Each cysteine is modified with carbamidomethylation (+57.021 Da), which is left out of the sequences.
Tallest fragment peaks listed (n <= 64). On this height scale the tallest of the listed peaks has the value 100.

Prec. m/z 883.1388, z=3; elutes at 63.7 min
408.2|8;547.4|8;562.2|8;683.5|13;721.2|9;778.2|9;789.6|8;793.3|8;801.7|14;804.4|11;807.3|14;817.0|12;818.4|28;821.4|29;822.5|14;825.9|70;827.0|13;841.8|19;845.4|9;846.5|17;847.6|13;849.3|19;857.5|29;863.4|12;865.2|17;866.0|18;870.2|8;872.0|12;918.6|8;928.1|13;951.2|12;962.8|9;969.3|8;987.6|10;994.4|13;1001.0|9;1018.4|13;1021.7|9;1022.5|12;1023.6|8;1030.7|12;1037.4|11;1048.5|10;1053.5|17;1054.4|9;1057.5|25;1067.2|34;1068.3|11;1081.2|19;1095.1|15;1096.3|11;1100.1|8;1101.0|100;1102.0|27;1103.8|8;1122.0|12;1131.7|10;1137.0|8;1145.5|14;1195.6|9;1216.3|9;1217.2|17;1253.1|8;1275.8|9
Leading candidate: EQKEPVMAVPGDLAEPVPSLDLGKK, probability 99%
Bonds covered: 8 of 24
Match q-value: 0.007
Observed mass: 2646.395 Da
Order not fixed by the main ion series: E1-Q2, P5-V6, M7-V9, P10-E15, P18-K25
Fragment annotation: 857.5 = y8 | 1053.5 = y10 +PV | 818.4 = y16++ | 969.3 = y19++ +MAV | 1067.2 = y21++ +PV | 1131.7 = y22++ +E | 1195.6 = y23++ +K | 846.5 = b16++ | 994.4 = b9-H2O | 1054.4 = y10 isotope

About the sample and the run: The enzyme used for digestion was trypsin. Fragmentation used: CID. The fragment scans are low resolution (about ±0.5 m/z).